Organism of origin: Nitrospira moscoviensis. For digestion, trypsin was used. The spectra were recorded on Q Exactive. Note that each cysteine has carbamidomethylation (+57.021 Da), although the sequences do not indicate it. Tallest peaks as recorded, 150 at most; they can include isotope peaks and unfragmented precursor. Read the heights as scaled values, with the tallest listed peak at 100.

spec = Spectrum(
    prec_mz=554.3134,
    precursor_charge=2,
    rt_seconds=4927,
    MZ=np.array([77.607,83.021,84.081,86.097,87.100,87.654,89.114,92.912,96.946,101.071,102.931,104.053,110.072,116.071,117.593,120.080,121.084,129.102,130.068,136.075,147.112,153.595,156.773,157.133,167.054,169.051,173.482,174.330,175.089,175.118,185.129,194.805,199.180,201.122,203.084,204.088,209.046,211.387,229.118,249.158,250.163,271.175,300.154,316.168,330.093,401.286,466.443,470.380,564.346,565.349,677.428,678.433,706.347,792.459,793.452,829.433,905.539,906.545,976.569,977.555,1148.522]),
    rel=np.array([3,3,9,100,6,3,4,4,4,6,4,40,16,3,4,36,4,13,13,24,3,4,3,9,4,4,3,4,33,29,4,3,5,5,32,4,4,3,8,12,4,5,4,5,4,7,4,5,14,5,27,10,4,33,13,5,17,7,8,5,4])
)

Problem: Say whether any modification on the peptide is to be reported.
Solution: Negative.

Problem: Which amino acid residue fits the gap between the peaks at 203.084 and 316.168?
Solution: Subtraction gives 113.084, which matches the residue mass of leucine or isoleucine (L/I) (113.084).

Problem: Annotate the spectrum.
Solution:
ion	m/z
y_1 +R	175.118
y_3 +LL	401.286
y_4 +Y	564.346
y_5 +L	677.428
y_6 +D	792.459
y_7 +I	905.539
y_8 +A	976.569
b_2 +MA	203.084
b_3 +I	316.168
y_2-NH3	271.175
a_2	175.089
int AI-CO	157.133
int AI	185.129
int ID-CO	201.122
int ID	229.118
int AID	300.154
imm L/I	86.097
imm M	104.053
imm Y	136.075
imm L/I iso1	87.100
b_2 iso1	204.088
y_4 iso1	565.349
y_5 iso1	678.433
y_7 iso1	906.545

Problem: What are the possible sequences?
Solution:
1. MAIDLYLLR (confidence 99%)